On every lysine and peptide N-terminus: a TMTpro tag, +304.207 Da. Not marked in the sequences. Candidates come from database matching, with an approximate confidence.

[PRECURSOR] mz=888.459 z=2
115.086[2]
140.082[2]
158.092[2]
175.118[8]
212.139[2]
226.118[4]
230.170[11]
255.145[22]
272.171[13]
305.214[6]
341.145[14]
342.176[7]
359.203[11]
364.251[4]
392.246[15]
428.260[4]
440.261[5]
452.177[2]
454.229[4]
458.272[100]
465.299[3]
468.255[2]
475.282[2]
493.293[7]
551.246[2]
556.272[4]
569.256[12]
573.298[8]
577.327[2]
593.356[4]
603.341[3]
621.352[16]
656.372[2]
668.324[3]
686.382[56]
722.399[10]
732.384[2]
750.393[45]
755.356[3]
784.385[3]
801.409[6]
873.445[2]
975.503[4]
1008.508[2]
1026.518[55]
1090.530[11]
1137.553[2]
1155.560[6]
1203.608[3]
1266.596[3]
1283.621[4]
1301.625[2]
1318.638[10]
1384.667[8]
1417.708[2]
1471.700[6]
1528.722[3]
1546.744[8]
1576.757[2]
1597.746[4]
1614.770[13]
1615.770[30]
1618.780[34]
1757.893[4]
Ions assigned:
y1: 175.118
y2: 272.171
y3: 359.203
y4: 458.272
y5: 573.298
y6: 686.382
y7: 801.409
y9: 1026.518
y10: 1155.560
y11: 1283.621
y12: 1384.667
b1: 392.246
b2: 493.293
b3: 621.352
b4: 750.393
b6: 975.503
b7: 1090.530
b8: 1203.608
b9: 1318.638
b10: 1417.708
y1-NH3: 158.092
y2-NH3: 255.145
y3-NH3: 342.176
y4-H2O: 440.261
y5-NH3: 556.272
y7-NH3: 784.385
y9-H2O: 1008.508
y10-H2O: 1137.553
y11-NH3: 1266.596
b2-H2O: 475.282
b3-H2O: 603.341
b4-H2O: 732.384
b9-NH3: 1301.625
a1: 364.251
a2: 465.299
a3: 593.356
a4: 722.399
int(PQ): 226.118
int(PQD): 341.145
int(PQDI): 454.229
int(PQDID): 569.256
int(PQDIDV): 668.324
intact tag: 305.214
Ranking:
#1 STQEPQDIDVSPR: almost certain
Mods: only the fixed ones
Molecular formula: C68[13C]7H123N19[15N]2O28
Theoretical neutral mass: 1774.9022 Da
Explained intensity: 79%
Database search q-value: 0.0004
Protein match: Cytochrome P450 2A4 (Cyp2a4, P15392)
Location: 464-476
Organism: Mus musculus
Precursor neutral mass: 1774.903 Da

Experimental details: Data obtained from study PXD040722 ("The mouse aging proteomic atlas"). The sample is from Mus musculus. Experimental condition: strain: C57BL/6J; genotype: wild type; mixed in run: ages 6, 15, 24 and 30 months. Proteins were digested with trypsin. Acquisition was done on Orbitrap Fusion Lumos.